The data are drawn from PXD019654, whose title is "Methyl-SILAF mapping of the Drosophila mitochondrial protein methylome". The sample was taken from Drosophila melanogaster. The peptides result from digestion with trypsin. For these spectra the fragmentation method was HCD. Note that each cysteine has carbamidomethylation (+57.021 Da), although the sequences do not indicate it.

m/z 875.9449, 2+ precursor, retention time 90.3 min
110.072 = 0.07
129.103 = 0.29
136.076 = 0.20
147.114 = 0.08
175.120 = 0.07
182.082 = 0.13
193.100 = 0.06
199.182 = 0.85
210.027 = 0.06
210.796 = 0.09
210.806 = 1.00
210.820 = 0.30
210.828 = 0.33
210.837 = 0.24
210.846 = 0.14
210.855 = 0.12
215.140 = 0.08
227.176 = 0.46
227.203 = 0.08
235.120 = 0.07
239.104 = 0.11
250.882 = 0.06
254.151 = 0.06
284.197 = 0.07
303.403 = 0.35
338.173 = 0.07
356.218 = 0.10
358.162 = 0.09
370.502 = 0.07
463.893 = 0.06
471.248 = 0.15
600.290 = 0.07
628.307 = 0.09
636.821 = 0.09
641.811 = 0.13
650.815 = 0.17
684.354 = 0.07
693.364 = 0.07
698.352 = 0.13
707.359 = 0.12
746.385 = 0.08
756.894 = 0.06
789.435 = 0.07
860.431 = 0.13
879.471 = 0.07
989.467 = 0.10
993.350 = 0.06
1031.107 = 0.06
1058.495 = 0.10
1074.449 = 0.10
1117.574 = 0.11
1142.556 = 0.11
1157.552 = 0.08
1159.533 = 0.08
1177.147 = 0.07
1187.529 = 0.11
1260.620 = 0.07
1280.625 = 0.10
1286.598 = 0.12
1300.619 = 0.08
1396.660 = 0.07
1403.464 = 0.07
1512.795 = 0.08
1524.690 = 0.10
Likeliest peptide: LLEDYKNEHGTIVGY (almost certain)
Matched intensity: 42%
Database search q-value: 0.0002
Protein match: Glutamate dehydrogenase, mitochondrial (Gdh, P54385)
Protein's organism: Drosophila melanogaster
Peptide ends: one end was not made by the enzyme
Order not fixed by the main ion series: N7-E8
Labelled peaks: immonium H at 110.072, immonium Y at 136.076, y1 at 182.082, a2 at 199.182, int TI at 215.140, b2 at 227.176, y2 at 239.104, y3 at 338.173, b3 at 356.218, int LED at 358.162, b4 at 471.248, b10 2+ at 600.290, b11-H2O 2+ at 641.811, b11 2+ at 650.815, b12-H2O 2+ at 698.352, b12 2+ at 707.359, y7 at 746.385, b13 2+ at 756.894, y9 at 989.467, y10 at 1117.574, b9 at 1142.556, y11 at 1280.625, b11 at 1300.619, b13 at 1512.795, y13 at 1524.690